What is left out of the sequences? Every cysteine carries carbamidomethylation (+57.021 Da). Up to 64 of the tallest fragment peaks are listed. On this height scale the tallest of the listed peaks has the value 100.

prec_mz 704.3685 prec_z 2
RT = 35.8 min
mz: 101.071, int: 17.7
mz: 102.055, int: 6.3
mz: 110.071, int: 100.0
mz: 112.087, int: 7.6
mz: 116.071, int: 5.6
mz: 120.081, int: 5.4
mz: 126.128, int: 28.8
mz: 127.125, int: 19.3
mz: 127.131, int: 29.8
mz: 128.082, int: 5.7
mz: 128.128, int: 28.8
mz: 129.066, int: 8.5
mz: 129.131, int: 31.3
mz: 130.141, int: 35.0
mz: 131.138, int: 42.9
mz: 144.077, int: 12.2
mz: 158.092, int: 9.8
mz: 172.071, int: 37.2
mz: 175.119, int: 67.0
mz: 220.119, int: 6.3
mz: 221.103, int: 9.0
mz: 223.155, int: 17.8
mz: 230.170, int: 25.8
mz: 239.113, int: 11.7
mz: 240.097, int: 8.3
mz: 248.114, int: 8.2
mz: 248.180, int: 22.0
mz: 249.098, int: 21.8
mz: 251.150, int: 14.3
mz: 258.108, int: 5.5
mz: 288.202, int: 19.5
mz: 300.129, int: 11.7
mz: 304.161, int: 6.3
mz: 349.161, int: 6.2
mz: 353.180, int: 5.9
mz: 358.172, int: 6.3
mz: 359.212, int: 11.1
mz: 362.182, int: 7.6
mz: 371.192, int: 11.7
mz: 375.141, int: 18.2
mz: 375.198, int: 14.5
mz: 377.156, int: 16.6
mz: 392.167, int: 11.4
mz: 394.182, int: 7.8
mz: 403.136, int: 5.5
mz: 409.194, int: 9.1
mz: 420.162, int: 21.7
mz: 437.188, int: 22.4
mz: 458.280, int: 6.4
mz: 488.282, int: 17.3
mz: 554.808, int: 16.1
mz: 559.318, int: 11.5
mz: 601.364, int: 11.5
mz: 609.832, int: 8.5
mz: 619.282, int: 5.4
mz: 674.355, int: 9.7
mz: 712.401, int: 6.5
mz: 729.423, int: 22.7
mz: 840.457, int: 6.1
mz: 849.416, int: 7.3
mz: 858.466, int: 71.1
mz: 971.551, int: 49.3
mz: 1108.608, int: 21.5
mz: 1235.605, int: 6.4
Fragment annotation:
* 110.071 = immonium H
* 858.466 = y7
* 175.119 = y1
* 971.551 = y8
* 172.071 = b1
* 729.423 = y6
* 437.188 = b3
* 420.162 = b3-NH3
* 1108.608 = y9
* 223.155 = int. HI-CO
* 101.071 = immonium Q
* 488.282 = y4
* 554.808 = y9(2+)
* 375.198 = y3
* 251.150 = int. HI
* 144.077 = a1
* 371.192 = int. IEQ
* 300.129 = b2
* 601.364 = y5
* 158.092 = y1-NH3
* 409.194 = a3
* 609.832 = y10-H2O(2+)
* 240.097 = int. EQ-H2O
* 112.087 = immonium R-NH3
* 712.401 = y6-NH3
* 358.172 = y3-NH3
* 102.055 = immonium E
* 304.161 = y2
* 840.457 = y7-H2O
* 353.180 = int. IEQ-H2O
* 258.108 = int. EQ
Rank 1: (+43.01)-QQHIEQLLAER 99%
Mods: carbamylation on the N-terminus | Precursor error: -3.0 ppm | Cleavages seen: 10 of 10 | Neutral mass: 1406.722 Da

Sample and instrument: Sample species: Homo sapiens. Sample conditions: strain: U1810; material: lung cancer cell line cells; time: 32 h after transfection; method: TMT-10plex, HiRIEF, Q Exactive. The peptides result from digestion with trypsin. These are HCD spectra.